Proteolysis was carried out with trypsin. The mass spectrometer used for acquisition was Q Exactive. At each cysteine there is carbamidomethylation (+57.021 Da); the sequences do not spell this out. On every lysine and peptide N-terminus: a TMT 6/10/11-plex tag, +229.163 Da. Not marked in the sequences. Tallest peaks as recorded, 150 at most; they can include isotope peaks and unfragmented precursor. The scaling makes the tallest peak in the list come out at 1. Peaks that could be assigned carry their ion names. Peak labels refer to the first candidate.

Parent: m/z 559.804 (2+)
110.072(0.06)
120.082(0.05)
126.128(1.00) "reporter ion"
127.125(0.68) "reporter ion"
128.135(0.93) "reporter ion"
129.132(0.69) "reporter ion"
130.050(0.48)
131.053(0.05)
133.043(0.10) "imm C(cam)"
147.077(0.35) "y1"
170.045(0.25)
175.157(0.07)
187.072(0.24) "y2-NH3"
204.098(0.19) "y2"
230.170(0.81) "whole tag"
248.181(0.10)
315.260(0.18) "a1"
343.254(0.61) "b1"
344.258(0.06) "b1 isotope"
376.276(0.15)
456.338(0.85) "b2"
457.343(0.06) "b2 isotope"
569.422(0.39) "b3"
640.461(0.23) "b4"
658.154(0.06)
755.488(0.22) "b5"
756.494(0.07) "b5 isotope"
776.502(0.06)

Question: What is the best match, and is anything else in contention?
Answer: IIIADCGQ
Confidence: secure

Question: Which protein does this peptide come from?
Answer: Peptidyl-prolyl cis-trans isomerase (ppiaa, A0A8M1PHT1), residues 156 to 163.

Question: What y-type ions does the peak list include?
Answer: y1 and y2.

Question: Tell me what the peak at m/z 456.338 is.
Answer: Peak m/z 456.338 -> b2: the first 2 residues (II), charge 1+.

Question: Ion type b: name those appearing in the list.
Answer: b1, b2, b3, b4 and b5.